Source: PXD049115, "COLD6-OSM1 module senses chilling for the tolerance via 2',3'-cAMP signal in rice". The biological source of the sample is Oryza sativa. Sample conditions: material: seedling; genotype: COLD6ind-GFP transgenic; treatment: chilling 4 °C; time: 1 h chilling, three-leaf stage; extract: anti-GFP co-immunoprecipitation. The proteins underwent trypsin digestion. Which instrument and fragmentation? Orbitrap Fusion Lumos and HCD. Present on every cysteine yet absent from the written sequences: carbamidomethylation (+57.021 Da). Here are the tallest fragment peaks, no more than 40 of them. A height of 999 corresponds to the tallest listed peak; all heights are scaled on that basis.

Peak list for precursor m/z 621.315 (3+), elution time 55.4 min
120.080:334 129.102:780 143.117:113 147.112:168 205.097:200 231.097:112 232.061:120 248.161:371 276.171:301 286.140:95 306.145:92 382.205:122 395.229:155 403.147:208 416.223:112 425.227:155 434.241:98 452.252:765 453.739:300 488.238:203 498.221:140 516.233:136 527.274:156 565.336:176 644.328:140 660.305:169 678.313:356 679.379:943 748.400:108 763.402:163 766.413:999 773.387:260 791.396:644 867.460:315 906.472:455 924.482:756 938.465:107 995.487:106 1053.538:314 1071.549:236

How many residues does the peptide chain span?
The peptide has 18 residues.

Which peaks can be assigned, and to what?
- 147.112: y1+
- 248.161: y2+
- 395.229: y3+
- 452.252: y4+
- 565.336: y5+
- 679.379: y7+
- 766.413: y8+
- 867.460: y9+
- 924.482: y10+
- 1071.549: y11+
- 276.171: b2+
- 678.313: b6+
- 791.396: b7+
- 938.465: b8+
- 995.487: b9+
- 129.102: y1-H2O+
- 434.241: y4-H2O+
- 748.400: y8-H2O+
- 425.227: y9-H2O++
- 906.472: y10-H2O+
- 453.739: y10-H2O++
- 1053.538: y11-H2O+
- 527.274: y11-H2O++
- 660.305: b6-H2O+
- 773.387: b7-H2O+
- 763.402: a7+
- 205.097: internal-FG
- 231.097: internal-TE
- 286.140: internal-DGI
- 306.145: internal-FGT
- 403.147: internal-TEDG
- 120.080: Imm-F

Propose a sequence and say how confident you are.
FKTEDGIFGTSGGIGFTK
Chance of being right: 0.99

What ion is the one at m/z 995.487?
The identity of the m/z 995.487 peak is b9+: the first 9 residues (FKTEDGIFG), charge 1+.